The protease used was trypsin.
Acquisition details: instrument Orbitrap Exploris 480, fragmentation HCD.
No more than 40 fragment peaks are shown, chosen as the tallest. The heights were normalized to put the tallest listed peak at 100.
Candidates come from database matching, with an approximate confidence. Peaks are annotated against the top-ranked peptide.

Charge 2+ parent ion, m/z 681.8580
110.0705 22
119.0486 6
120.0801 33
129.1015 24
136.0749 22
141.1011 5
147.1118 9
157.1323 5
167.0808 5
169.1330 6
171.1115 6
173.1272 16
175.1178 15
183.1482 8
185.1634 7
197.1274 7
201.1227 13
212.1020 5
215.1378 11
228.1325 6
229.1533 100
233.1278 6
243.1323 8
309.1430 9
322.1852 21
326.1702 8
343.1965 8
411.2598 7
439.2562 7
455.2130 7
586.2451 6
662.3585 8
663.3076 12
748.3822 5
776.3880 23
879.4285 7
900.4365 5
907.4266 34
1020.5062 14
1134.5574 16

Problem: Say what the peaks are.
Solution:
y2 +PI: 229.15
y3 +N: 343.20
b3 +ALH: 322.19
b6 +PDE: 663.31
b7 +L: 776.39
b8 +M: 907.43
b9 +I: 1020.51
b10 +N: 1134.56
y3-NH3: 326.17
y4-NH3: 439.26
a2: 157.13
a8: 879.43
NP internal: 212.10
EL-CO internal: 215.14
IN internal: 228.13
EL internal: 243.13
PDEL internal: 455.21
imm(H): 110.07

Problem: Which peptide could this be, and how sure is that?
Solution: ALHPDELMINPI 99%

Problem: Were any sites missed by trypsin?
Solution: No missed sites.

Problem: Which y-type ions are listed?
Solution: y2 and y3.

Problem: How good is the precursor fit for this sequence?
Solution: m/z calculated: 681.8579. Resulting error: +0.1 ppm.

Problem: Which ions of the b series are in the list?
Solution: b3, b6, b7, b8, b9 and b10.